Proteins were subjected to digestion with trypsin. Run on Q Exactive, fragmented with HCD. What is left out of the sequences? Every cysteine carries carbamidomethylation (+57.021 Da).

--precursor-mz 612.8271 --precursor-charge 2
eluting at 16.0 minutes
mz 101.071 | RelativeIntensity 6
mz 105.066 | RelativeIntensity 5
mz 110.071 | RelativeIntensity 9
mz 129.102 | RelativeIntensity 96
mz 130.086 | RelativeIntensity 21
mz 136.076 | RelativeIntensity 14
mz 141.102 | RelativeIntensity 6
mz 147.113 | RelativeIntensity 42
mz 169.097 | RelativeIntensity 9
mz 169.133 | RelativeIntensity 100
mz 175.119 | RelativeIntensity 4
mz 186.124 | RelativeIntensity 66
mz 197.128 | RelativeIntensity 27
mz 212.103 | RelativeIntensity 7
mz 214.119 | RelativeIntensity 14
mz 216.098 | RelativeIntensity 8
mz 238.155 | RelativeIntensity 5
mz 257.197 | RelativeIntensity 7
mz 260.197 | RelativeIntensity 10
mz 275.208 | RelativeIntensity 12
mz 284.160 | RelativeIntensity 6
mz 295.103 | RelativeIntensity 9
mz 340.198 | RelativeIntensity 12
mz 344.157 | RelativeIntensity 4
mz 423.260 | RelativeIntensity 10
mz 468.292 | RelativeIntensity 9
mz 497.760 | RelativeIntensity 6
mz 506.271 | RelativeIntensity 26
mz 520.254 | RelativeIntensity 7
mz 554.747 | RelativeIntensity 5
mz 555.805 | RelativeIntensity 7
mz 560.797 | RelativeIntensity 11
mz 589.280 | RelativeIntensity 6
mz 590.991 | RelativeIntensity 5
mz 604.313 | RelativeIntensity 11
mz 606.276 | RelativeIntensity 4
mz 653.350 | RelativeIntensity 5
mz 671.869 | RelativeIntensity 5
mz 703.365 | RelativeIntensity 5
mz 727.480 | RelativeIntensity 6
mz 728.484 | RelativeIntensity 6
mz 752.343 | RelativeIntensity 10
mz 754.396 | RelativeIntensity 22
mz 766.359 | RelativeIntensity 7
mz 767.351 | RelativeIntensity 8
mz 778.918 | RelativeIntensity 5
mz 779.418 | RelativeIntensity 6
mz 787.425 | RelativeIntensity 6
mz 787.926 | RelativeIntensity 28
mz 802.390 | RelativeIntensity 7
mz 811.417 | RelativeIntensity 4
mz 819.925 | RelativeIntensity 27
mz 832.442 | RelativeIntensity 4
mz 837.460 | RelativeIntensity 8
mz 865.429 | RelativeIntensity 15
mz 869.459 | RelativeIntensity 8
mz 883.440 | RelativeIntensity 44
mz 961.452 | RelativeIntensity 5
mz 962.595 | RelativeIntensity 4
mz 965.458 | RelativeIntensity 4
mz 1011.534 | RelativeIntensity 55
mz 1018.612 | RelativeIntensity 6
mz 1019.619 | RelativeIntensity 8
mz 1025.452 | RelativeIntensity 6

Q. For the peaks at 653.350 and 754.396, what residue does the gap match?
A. Spacing 101.046 -> threonine (T), residue mass 101.048.

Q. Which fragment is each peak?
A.
129.10 → y1-H2O
130.09 → y1-NH3
136.08 → immonium Y
147.11 → y1
186.12 → a2
214.12 → b2
260.20 → y2
423.26 → y3
497.76 → y8-NH3++
506.27 → y8++
555.81 → y9++
604.31 → precursor-NH3++
653.35 → y5
754.40 → y6
802.39 → b7
865.43 → y7-H2O
883.44 → y7
965.46 → b8
1011.53 → y8

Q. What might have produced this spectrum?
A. NVKETTEYLK (99%)